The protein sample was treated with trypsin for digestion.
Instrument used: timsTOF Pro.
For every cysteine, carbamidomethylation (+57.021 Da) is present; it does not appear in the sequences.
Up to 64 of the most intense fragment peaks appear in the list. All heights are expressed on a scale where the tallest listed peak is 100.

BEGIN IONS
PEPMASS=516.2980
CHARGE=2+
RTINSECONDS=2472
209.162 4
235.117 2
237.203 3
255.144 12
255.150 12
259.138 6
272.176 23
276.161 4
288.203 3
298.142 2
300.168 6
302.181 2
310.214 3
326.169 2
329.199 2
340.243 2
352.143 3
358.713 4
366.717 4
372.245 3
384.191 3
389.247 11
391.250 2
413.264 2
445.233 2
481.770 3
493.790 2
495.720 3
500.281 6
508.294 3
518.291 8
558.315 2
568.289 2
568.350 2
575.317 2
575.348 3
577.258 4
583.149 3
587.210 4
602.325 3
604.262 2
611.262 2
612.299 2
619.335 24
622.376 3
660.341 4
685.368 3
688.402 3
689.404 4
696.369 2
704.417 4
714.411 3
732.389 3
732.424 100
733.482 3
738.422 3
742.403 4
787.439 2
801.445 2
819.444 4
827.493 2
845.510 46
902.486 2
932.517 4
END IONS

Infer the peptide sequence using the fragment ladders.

The precursor sits at m/z 516.2980 with charge 2+, so the neutral mass is 1030.581 Da.

y ladder as read from the C-terminus, with water plus a proton (19.018) as the base:
y2 276.161: +257.143 = a gap consistent with E + K, or R + T
y3 389.247: +113.086 = L/I
y4 518.291: +129.044 = E
y5 619.335: +101.044 = T
y6 732.424: +113.089 = L/I
y7 845.510: +113.086 = L/I
Last y ion to whole peptide (MH+): 186.08 = W

From these steps alone: WLLTEL{257.143}. L is written for L/I.

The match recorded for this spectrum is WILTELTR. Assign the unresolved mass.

257.143 = TR (calculated 257.149)
Peptide mass: 1030.581 Da (calculated).

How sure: 0.99
Peaks accounted for:
- y2-NH3, 259.138
- a2, 272.176
- y2, 276.161
- b2, 300.168
- y6++, 366.717
- y3, 389.247
- y4-H2O, 500.281
- y4, 518.291
- y5-NH3, 602.325
- y5, 619.335
- y6-H2O, 714.411
- y6, 732.424
- b6-H2O, 738.422
- y7-H2O, 827.493
- y7, 845.510